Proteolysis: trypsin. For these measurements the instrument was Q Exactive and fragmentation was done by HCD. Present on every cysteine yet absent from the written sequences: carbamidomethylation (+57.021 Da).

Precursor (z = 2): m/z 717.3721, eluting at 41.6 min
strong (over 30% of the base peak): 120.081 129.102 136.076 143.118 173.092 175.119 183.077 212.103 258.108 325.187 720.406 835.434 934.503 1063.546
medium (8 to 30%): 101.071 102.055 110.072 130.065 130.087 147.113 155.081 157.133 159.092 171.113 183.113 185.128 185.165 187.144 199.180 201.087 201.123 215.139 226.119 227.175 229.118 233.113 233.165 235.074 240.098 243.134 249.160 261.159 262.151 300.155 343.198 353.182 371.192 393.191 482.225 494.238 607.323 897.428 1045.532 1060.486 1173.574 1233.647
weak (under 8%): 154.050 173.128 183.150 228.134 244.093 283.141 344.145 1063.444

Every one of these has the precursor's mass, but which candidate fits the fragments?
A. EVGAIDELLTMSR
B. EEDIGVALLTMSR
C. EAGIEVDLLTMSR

C, that is, EAGIEVDLLTMSR. Matched b and y ion counts: 7 for A, 6 for B and 13 for C.

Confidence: firm, 99%
Annotated peaks:
y9: 1063.546
y7: 835.434
y8: 934.503
internal-GI-CO: 143.118
b3: 258.108
y6: 720.406
b2-H2O: 183.077
y1: 175.119
a2: 173.092
b4-H2O: 353.182
y4: 494.238
internal-GI: 171.113
y5: 607.323
internal-EV-CO: 201.123
a1: 102.055
internal-GIE: 300.155
b2: 201.087
y11: 1233.647
a4: 343.198
b3-H2O: 240.098
internal-LT: 215.139
internal-IE: 243.134
b4: 371.192
internal-LL-CO: 199.180
internal-LT-CO: 187.144
internal-LL: 227.175
b5-H2O: 482.225
y9-H2O: 1045.532
y3: 393.191
y2: 262.151
internal-EV: 229.118
internal-EVD: 344.145